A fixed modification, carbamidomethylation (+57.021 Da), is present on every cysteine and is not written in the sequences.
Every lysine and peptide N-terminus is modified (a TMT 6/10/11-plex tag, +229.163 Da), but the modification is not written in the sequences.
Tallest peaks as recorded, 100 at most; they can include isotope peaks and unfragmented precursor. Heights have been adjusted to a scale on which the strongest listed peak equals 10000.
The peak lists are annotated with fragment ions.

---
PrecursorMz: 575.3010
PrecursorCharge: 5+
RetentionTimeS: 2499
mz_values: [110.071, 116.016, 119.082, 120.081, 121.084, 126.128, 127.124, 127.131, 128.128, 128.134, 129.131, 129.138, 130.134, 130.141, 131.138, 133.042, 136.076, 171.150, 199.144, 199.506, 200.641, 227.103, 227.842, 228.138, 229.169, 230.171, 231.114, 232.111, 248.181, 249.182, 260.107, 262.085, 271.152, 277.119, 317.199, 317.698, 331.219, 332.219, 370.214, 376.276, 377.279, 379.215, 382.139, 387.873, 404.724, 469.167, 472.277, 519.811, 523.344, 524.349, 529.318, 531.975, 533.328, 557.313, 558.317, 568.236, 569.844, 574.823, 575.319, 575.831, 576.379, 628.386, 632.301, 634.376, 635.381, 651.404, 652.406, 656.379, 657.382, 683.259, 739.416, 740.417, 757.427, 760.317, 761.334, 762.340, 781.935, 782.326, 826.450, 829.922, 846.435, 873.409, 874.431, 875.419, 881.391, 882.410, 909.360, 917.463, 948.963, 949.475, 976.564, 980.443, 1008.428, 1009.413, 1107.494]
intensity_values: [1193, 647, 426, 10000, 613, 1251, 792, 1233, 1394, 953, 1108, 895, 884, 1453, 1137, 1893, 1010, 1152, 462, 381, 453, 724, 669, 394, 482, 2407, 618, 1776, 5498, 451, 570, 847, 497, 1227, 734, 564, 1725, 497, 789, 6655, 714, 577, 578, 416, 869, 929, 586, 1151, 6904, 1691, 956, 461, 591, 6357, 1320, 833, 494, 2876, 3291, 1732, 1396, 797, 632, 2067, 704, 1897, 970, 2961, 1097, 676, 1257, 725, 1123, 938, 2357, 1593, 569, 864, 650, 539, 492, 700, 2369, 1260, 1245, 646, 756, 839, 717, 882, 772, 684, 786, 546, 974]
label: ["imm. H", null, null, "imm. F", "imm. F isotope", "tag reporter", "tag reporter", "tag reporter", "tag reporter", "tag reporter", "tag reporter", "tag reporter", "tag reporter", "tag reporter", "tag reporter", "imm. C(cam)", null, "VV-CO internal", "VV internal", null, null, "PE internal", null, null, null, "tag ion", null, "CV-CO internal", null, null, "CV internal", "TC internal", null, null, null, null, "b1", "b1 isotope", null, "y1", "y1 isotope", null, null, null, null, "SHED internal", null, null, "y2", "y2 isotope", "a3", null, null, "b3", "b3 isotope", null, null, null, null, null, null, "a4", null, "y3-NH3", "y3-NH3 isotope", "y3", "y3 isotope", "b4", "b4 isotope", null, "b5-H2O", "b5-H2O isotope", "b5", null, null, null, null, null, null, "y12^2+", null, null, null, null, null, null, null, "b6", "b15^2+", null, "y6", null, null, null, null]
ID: TPEVTCVVVDVSHEDPEVQFK
ID confidence: 99%
Modifications: only the fixed ones
Elemental formula: C121[13C]8H204N28[15N]2O41S
Backbone bonds with an ion: 10 of 20
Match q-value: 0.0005
Source protein: Immunoglobulin heavy constant gamma 3 (IGHG3, P01860)
Taxon: Homo sapiens
Neutral mass: 2871.469 Da

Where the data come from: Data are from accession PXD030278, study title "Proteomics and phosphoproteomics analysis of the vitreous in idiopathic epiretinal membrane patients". The sample originates from Homo sapiens. Sample conditions: material: vitreous humor. The proteins were cleaved with trypsin. How were the spectra acquired? On Orbitrap Exploris 480, using HCD.